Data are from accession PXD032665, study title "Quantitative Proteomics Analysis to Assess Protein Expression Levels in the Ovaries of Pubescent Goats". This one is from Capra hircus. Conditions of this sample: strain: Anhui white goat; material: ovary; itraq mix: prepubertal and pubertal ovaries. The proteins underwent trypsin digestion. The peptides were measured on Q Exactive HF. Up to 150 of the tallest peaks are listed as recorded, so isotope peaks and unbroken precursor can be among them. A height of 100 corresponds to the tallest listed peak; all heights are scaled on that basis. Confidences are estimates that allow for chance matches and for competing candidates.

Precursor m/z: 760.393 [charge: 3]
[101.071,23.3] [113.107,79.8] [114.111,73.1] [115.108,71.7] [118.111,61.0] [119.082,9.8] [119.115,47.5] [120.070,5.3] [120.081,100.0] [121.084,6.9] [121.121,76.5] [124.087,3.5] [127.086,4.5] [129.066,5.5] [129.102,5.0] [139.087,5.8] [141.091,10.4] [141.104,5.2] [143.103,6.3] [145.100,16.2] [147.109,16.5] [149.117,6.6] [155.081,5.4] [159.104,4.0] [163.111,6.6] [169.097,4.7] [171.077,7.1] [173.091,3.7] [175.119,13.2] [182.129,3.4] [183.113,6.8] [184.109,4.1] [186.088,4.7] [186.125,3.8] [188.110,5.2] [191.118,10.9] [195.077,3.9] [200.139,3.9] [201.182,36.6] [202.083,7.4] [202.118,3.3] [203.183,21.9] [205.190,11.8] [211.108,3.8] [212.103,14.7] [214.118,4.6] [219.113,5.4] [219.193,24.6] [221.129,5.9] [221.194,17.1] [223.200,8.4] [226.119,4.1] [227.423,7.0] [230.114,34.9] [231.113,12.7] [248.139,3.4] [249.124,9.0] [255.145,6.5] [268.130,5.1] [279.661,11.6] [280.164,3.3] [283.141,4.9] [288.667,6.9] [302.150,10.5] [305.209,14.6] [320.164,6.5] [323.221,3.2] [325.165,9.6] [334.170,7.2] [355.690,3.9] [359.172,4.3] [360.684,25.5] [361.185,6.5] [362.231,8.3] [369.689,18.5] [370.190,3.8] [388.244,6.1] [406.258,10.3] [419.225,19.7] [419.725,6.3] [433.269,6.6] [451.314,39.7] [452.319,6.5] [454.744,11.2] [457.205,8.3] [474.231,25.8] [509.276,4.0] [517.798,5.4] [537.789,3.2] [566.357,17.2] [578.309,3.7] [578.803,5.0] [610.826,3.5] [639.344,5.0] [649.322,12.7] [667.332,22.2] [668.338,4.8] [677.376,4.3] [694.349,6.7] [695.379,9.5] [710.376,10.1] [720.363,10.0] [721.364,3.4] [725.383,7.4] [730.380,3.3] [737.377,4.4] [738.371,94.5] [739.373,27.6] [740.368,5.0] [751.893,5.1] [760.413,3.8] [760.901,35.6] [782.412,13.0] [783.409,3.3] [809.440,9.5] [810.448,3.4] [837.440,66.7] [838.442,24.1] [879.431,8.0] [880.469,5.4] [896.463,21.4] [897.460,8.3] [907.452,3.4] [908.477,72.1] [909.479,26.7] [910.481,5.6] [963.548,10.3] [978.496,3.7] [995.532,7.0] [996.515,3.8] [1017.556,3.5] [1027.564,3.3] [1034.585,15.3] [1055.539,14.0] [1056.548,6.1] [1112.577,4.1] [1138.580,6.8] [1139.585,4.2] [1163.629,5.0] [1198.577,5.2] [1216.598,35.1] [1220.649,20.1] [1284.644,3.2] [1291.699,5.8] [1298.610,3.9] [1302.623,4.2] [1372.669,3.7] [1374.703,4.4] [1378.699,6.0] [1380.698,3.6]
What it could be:
#1 (+304.21)-TC(+57.02)TAVAFTQVNSEDK(+304.21) (confidence 0.99)
Modified residues: an iTRAQ 8-plex tag on the N-terminus, carbamidomethylation on C2 and an iTRAQ 8-plex tag on K15 | Bonds covered: 11 of 14 | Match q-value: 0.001 | Precursor neutral mass: 2278.157 Da
Interpreted peaks:
  451.314 y1+
  695.379 y3+
  782.412 y4+
  896.463 y5+
  995.532 y6+
  406.258 b1+
  667.332 b3+
  738.371 b4+
  837.440 b5+
  908.477 b6+
  1055.539 b7+
  1284.644 b9+
  677.376 y3-H2O+
  879.431 y5-NH3+
  978.496 y6-NH3+
  649.322 b3-H2O+
  720.363 b4-H2O+
  1138.580 b8-H2O+
  639.344 a3+
  710.376 a4+
  809.440 a5+
  419.225 int VAFT
  101.071 imm(Q)
  305.209 cleaved tag
  113.107 tag reporter
  114.111 tag reporter
  115.108 tag reporter
  118.111 tag reporter
  119.115 tag reporter
  121.121 tag reporter
  452.319 y1+ iso1
  668.338 b3+ iso1
  721.364 b4-H2O+ iso1
  739.373 b4+ iso1
  783.409 y4+ iso1
  810.448 a5+ iso1
  838.442 b5+ iso1
  897.460 y5+ iso1
  909.479 b6+ iso1
  910.481 b6+ iso2
  1056.548 b7+ iso1
  1139.585 b8-H2O+ iso1